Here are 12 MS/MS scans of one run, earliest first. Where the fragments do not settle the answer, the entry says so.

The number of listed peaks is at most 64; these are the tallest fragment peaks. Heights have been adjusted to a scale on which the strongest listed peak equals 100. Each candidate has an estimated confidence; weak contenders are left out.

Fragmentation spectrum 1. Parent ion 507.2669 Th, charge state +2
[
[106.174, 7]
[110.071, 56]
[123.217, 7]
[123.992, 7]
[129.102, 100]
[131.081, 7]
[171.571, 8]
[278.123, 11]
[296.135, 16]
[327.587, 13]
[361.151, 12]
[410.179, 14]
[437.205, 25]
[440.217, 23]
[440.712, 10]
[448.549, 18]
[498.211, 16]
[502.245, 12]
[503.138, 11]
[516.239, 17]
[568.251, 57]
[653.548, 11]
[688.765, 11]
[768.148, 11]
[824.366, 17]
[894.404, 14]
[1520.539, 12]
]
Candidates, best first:
1. KALYTMMR - low, 40%
2. other - low, 60%
Neutral mass: 1012.519 Da
Fragment assignments: y3 = 437.205

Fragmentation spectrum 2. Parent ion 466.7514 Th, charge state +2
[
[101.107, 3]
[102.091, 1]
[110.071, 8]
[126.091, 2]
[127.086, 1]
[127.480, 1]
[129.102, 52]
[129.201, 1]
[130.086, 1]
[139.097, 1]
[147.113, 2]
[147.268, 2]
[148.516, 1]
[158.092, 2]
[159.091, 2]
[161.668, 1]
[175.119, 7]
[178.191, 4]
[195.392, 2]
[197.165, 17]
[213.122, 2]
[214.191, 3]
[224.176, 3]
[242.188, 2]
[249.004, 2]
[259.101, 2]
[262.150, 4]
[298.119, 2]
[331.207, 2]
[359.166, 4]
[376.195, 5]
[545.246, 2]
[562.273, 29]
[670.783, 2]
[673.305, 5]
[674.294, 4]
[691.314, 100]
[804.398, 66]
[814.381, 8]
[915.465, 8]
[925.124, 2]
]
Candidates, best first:
1. KIEWNSR - very high, 99%
Precursor error: +0.7 ppm
Neutral mass: 931.488 Da
Order taken from the database: none
Fragment assignments: y1 = 175.119; y2 = 262.150; y3 = 376.195; y4 = 562.273; y5 = 691.314; y6 = 804.398; b2 = 242.188; y1-17 = 158.092; y3-17 = 359.166; y4-17 = 545.246; y5-18 = 673.305; y5-17 = 674.294; b2-18 = 224.176; a1 = 101.107; a2 = 214.191; immonium W = 159.091

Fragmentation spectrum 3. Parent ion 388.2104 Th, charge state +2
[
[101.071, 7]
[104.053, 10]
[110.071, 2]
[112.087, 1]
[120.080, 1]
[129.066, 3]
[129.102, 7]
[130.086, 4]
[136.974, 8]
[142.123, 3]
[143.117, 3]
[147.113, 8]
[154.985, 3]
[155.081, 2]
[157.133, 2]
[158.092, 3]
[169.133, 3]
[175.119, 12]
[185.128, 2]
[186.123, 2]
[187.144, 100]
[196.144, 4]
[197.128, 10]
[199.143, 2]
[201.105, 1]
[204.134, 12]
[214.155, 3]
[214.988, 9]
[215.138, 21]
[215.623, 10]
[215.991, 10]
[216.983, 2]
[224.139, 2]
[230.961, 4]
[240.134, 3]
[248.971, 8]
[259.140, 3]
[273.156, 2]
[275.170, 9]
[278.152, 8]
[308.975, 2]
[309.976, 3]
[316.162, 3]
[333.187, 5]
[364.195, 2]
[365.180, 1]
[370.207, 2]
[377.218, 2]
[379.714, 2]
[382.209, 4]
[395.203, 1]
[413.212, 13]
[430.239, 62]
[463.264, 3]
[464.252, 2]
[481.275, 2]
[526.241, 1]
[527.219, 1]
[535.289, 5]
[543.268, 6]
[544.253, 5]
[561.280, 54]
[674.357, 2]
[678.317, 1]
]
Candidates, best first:
1. TIMPGTR - high, 85%
2. other - very low, 15%
Precursor error: +0.6 ppm
Neutral mass: 774.406 Da
Order taken from the database: G5-T6
Fragment assignments: y1 = 175.119; y3 = 333.187; y4 = 430.239; y4^2+ = 215.623; y5 = 561.280; y6 = 674.357; b2 = 215.138; y1-17 = 158.092; y2-17 = 259.140; y3-17 = 316.162; y4-17 = 413.212; y5-18 = 543.268; y5-17 = 544.253; b2-18 = 197.128; a2 = 187.144; internal-PG = 155.081; immonium M = 104.053; immonium R-17 = 112.087

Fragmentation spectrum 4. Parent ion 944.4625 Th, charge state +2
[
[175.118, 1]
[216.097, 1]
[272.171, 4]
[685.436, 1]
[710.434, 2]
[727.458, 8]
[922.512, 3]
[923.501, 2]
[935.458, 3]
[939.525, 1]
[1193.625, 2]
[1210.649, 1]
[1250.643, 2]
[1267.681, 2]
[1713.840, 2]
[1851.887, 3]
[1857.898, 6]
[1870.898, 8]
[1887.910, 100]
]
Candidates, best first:
1. SSSQSGSGPSSPDSVLRPR - high, 90%
Precursor error: +1.2 ppm
Neutral mass: 1886.910 Da
Order taken from the database: S3-S7, P9-S11, P12-D13, S14-R17
Fragment assignments: y1 = 175.118; y2 = 272.171; y6 = 727.458; y8 = 939.525; y11 = 1210.649; y12 = 1267.681; y17 = 1713.840; y6-17 = 710.434; y8-17 = 922.512; y11-17 = 1193.625; y12-17 = 1250.643; p-18^2+ = 935.458; p = 1887.910

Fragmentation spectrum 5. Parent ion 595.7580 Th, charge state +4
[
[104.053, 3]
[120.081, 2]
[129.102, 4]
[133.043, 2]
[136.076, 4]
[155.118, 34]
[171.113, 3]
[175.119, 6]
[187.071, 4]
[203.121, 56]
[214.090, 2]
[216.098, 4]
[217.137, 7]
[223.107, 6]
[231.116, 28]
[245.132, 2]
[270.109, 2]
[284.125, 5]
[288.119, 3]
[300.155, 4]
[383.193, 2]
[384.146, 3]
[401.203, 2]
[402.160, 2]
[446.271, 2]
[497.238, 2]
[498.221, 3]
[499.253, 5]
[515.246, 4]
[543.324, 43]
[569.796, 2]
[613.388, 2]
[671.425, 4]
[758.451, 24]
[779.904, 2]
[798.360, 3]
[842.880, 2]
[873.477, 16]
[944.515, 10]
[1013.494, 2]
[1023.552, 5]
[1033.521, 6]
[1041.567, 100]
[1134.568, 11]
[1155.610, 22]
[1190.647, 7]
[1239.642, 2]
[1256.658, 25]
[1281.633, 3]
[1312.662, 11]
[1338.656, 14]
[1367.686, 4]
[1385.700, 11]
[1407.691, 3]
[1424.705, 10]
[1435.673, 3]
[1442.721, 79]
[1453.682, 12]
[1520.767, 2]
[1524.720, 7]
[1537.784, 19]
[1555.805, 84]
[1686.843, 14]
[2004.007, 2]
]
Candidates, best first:
1. GSYEC[+57.0215]VC[+57.0215]ADGFTSMSDRPGKR - high, 90%
Precursor error: -0.5 ppm
Neutral mass: 2379.003 Da
Order taken from the database: G1-V6, S13-D16, R17-K20
Fragment assignments: y1 = 175.119; y5 = 613.388; y9 = 1033.521; y10 = 1134.568; y11 = 1281.633; y12 = 1338.656; y13 = 1453.682; y14 = 1524.720; y15^2+ = 842.880; y13-18 = 1435.673; immonium M = 104.053; immonium F = 120.081; immonium C(cam) = 133.043; immonium Y = 136.076

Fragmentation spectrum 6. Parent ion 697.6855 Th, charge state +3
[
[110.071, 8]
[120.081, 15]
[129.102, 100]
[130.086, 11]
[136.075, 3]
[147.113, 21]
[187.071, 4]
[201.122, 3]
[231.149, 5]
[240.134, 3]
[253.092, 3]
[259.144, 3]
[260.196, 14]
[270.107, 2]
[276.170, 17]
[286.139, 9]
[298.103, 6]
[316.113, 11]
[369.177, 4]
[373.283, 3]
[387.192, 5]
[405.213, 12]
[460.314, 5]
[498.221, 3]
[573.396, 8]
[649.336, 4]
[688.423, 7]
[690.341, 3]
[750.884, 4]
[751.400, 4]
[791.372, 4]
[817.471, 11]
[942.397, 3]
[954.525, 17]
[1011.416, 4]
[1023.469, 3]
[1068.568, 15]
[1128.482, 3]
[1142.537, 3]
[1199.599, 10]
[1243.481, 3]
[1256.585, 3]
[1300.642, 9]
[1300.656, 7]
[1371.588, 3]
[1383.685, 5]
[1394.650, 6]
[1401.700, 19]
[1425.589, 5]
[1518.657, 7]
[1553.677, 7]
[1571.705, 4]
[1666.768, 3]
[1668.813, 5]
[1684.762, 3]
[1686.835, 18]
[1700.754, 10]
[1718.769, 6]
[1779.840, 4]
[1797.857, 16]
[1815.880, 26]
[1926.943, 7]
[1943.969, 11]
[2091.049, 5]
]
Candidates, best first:
1. FKEGEVTTMNHEDLSLLK - very high, 99%
Precursor error: -0.4 ppm
Neutral mass: 2090.035 Da
Order taken from the database: G4-E5
Fragment assignments: y1 = 147.113; y2 = 260.196; y3 = 373.283; y4 = 460.314; y5 = 573.396; y6 = 688.423; y7 = 817.471; y8 = 954.525; y9 = 1068.568; y10 = 1199.599; y11 = 1300.656; y12 = 1401.700; y13^2+ = 750.884; y15 = 1686.835; y16 = 1815.880; y17 = 1943.969; b2 = 276.170; b3 = 405.213; b6 = 690.341; b13 = 1518.657; b15 = 1718.769; y1-18 = 129.102; y1-17 = 130.086; y12-18 = 1383.685; y15-18 = 1668.813; y16-18 = 1797.857; b2-17 = 259.144; b7-18^2+ = 387.192; b15-18 = 1700.754; p = 2091.049; internal-EG = 187.071; internal-VT = 201.122; internal-GEV = 286.139; internal-EGE-18 = 298.103; internal-EGE = 316.113; immonium H = 110.071; immonium F = 120.081

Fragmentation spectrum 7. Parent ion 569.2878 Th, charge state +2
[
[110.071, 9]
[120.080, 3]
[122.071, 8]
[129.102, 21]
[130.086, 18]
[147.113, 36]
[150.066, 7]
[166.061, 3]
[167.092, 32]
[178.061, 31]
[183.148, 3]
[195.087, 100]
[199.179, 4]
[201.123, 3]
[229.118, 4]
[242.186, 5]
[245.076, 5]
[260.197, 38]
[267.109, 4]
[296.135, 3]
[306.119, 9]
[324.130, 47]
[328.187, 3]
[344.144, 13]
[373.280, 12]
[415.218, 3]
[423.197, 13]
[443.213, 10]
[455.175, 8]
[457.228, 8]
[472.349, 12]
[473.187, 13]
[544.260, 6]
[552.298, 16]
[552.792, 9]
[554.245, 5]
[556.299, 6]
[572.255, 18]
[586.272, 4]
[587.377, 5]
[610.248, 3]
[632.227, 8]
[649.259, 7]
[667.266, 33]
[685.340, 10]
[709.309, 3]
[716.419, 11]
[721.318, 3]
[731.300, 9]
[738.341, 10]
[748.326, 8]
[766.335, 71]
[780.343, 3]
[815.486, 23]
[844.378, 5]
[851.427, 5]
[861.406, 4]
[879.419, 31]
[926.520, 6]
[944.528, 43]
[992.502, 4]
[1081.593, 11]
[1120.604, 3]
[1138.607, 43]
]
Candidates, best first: none found
Neutral mass: 1136.561 Da

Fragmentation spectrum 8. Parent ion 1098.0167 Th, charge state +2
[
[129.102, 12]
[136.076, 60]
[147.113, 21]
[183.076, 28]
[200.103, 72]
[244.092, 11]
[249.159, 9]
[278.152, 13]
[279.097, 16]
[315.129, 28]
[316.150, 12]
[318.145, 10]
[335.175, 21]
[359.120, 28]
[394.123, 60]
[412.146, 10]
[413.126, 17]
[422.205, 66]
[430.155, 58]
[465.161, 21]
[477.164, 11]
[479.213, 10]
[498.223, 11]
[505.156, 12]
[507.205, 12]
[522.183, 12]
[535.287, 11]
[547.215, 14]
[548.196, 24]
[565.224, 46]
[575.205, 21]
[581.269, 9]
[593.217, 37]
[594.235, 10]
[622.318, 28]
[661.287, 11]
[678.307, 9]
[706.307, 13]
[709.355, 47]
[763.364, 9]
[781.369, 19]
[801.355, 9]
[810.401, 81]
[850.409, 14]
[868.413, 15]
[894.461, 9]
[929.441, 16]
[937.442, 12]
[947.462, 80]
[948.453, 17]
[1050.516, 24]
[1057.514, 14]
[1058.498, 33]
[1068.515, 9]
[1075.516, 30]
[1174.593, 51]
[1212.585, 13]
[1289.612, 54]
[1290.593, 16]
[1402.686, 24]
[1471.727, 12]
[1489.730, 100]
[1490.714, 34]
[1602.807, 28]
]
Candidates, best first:
1. AQDDYISLDVQHTSSISGMK - very high, 99%
Precursor error: -1.1 ppm
Neutral mass: 2194.019 Da
Order taken from the database: A1-Q2
Fragment assignments: y1 = 147.113; y2 = 278.152; y3 = 335.175; y4 = 422.205; y5 = 535.287; y6 = 622.318; y7 = 709.355; y8 = 810.401; y9 = 947.462; y10 = 1075.516; y11 = 1174.593; y12 = 1289.612; y13 = 1402.686; y14 = 1489.730; y15 = 1602.807; b2 = 200.103; b3 = 315.129; b4 = 430.155; b5 = 593.217; b6 = 706.307; y1-18 = 129.102; y3-17 = 318.145; y9-18 = 929.441; y10-18 = 1057.514; y10-17 = 1058.498; y14-18 = 1471.727; b2-17 = 183.076; b4-18 = 412.146; b4-17 = 413.126; b5-18 = 575.205; a5 = 565.224; a6 = 678.307; internal-QD = 244.092; internal-DY = 279.097; internal-SLD = 316.150; internal-QDD = 359.120; internal-DDY = 394.123; internal-DYIS = 479.213; internal-DDYI = 507.205; internal-QDDY = 522.183; immonium Y = 136.076

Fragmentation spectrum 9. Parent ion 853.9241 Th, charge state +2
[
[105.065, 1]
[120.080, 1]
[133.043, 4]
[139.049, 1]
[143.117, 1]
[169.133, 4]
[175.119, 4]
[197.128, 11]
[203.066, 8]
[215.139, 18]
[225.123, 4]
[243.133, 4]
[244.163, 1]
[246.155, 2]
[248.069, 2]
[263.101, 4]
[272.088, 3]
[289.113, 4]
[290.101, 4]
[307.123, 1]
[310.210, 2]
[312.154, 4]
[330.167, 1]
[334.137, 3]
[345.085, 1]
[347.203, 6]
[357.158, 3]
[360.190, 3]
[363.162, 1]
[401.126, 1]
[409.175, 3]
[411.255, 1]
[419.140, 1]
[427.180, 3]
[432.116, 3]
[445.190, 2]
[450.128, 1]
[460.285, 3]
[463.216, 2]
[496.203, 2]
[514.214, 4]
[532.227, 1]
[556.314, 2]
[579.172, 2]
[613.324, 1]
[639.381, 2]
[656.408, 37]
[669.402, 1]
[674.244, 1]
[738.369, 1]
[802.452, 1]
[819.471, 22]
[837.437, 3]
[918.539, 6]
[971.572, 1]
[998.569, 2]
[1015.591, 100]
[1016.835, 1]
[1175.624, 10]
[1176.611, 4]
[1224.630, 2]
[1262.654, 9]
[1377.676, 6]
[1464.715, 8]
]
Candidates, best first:
1. EISDSC[+57.0215]PVYPVITAR - very high, 99%
Precursor error: -0.5 ppm
Neutral mass: 1705.834 Da
Order taken from the database: E1-I2, P10-V11
Fragment assignments: y1 = 175.119; y2 = 246.155; y3 = 347.203; y4 = 460.285; y6 = 656.408; y7 = 819.471; y8 = 918.539; y9 = 1015.591; y10 = 1175.624; y11 = 1262.654; y12 = 1377.676; y13 = 1464.715; b2 = 243.133; b3 = 330.167; b4 = 445.190; b5 = 532.227; y6-17 = 639.381; y9-17 = 998.569; b2-18 = 225.123; b3-18 = 312.154; b4-18 = 427.180; b5-18 = 514.214; b6-18 = 674.244; a2 = 215.139; internal-PV-28 = 169.133; internal-PV = 197.128; internal-SD = 203.066; internal-SC[+57.0215] = 248.069; internal-PVI = 310.210; internal-C[+57.0215]PV = 357.158; internal-PVY = 360.190; internal-SDSC[+57.0215] = 450.128; internal-PVYPV = 556.314; immonium C(cam) = 133.043

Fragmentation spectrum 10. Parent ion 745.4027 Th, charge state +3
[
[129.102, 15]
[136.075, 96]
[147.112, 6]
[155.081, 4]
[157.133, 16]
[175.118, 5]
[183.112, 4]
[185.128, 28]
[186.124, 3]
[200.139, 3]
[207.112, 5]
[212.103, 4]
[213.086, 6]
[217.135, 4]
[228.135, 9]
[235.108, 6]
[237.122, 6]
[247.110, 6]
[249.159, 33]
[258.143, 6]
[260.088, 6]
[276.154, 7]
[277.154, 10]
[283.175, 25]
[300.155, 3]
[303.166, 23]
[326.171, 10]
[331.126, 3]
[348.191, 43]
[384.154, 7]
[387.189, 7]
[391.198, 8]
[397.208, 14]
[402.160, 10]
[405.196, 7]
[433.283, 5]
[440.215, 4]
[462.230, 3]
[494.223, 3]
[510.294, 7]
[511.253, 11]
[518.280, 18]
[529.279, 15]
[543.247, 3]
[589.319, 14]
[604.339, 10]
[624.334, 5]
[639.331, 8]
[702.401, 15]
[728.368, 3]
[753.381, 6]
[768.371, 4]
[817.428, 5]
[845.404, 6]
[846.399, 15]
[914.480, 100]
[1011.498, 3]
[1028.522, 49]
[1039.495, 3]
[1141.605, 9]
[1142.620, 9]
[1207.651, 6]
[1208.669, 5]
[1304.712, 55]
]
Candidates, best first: no confident match
Neutral mass: 2233.186 Da

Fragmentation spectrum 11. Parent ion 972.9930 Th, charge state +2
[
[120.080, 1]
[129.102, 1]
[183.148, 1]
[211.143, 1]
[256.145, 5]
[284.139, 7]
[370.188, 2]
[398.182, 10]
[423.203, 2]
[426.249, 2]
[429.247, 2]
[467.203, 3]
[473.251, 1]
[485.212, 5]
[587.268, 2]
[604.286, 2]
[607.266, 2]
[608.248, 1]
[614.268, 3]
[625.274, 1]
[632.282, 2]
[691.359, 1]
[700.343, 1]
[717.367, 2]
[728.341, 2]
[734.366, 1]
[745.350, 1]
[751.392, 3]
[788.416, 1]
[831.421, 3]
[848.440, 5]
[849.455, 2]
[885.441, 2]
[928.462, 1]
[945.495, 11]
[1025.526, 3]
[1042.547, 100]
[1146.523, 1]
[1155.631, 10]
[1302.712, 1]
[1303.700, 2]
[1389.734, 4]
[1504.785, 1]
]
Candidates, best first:
1. SAPWNSFLPPPPPMPGPR - high, 90%
Precursor error: -0.1 ppm
Neutral mass: 1943.971 Da
Order taken from the database: S1-N5, P12-M14, P15-R18
Fragment assignments: y4 = 426.249; y7 = 751.392; y8 = 848.440; y9 = 945.495; y9^2+ = 473.251; y10 = 1042.547; y11 = 1155.631; y12 = 1302.712; y13 = 1389.734; y7-17 = 734.366; y8-17 = 831.421; y9-17 = 928.462; y10-17 = 1025.526; b6-18 = 625.274; internal-LP-28 = 183.148; internal-LP = 211.143; internal-PW-28 = 256.145; internal-PW = 284.139; internal-PWN = 398.182; internal-PPPM = 423.203; internal-PWNS = 485.212; internal-PWNSF = 632.282; immonium F = 120.080

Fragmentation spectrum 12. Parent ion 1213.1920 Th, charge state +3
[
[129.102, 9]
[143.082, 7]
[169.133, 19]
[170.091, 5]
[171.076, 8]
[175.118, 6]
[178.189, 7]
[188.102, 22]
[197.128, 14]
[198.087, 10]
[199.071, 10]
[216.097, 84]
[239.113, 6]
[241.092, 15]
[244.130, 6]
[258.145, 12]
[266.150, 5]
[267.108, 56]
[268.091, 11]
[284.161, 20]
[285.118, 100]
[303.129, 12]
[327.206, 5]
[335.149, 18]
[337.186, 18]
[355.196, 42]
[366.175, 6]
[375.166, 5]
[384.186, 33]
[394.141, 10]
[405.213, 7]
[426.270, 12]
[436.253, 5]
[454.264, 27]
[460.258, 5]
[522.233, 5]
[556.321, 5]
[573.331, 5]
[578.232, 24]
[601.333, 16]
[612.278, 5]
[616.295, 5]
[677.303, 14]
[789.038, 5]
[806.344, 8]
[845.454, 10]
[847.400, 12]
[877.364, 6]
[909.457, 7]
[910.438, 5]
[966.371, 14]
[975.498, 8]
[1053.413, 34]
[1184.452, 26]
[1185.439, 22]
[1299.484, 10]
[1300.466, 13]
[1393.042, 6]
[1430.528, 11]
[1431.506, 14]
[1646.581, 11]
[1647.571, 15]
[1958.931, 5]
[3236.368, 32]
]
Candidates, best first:
1. NTSVPVSAVFMDKPEEFISEMDMSC[+57.0215]EVNEC[+57.0215]R - high, 90%
Precursor error: -0.2 ppm
Neutral mass: 3636.554 Da
Order taken from the database: N1-T2, P5-I18, S19-E20, N28-E29
Fragment assignments: y1 = 175.118; y2 = 335.149; y4 = 578.232; y5 = 677.303; y6 = 806.344; y7 = 966.371; y8 = 1053.413; y9 = 1184.452; y10 = 1299.484; y11 = 1430.528; y13 = 1646.581; y27 = 3236.368; b2 = 216.097; b3 = 303.129; b2-18 = 198.087; b2-17 = 199.071; b3-18 = 285.118; b4-18 = 384.186; a2 = 188.102; internal-VP-28 = 169.133; internal-VP = 197.128; internal-DK = 244.130; internal-VSA = 258.145; internal-SVP-18 = 266.150; internal-SVP = 284.161; internal-KPE-18 = 337.186; internal-KPE = 355.196; internal-MDK = 375.166; internal-FMD = 394.141; internal-SAVF = 405.213; internal-PVSAV = 454.264; internal-FMDK = 522.233; internal-PVSAVF = 601.333; internal-PEEFI = 616.295; y13 isotope = 1647.571

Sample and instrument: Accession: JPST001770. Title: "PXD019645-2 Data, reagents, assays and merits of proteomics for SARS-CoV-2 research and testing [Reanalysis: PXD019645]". The sample was digested using trypsin. The mass spectrometer used for acquisition was Orbitrap Fusion Lumos.